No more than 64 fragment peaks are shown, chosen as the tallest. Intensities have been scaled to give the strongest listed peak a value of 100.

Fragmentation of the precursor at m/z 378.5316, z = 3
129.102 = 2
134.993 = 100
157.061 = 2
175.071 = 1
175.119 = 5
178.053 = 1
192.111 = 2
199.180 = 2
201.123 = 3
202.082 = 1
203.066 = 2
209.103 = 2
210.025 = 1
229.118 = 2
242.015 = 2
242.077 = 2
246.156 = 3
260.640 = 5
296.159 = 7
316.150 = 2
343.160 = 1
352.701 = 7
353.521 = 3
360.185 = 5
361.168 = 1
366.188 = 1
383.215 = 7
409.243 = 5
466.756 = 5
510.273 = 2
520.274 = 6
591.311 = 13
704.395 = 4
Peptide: GGSDLIAHHAR - 99%
Molecular formula: C47H76N18O15
Calculated monoisotopic mass: 1132.5738 Da
Precursor error: -0.7 ppm
Share of listed intensity explained: 36%
Source protein: Nibrin (NBN, O60934)
Residues: 704-714
Taxon: Homo sapiens
Neutral mass: 1132.573 Da
Peptide ends: one end was not made by the enzyme
Order taken from the database: none
Peak identities:
175.12,y1
192.11,y3^2+
202.08,b3
246.16,y2
260.64,y4^2+
296.16,y5^2+
316.15,int SDL
352.70,y6^2+
366.19,y3-NH3
383.22,y3
409.24,y7^2+
466.76,y8^2+
510.27,y9^2+
520.27,y4
591.31,y5
704.40,y6

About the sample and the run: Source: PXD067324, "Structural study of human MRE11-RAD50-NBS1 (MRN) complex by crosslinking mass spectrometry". organism=Homo sapiens. Sample conditions: material: purified recombinant MRN complex with ATM and DNA; strain: Expi293F (expression host); treatment: BS3 crosslinking with 80 bp dsDNA, ATP and ATM; extract: in-gel trypsin digest. Protease used: trypsin. Instrument for these spectra: Orbitrap Exploris 480. Multiply charged fragments may be listed at their singly charged m/z, since the data were charge-deconvoluted.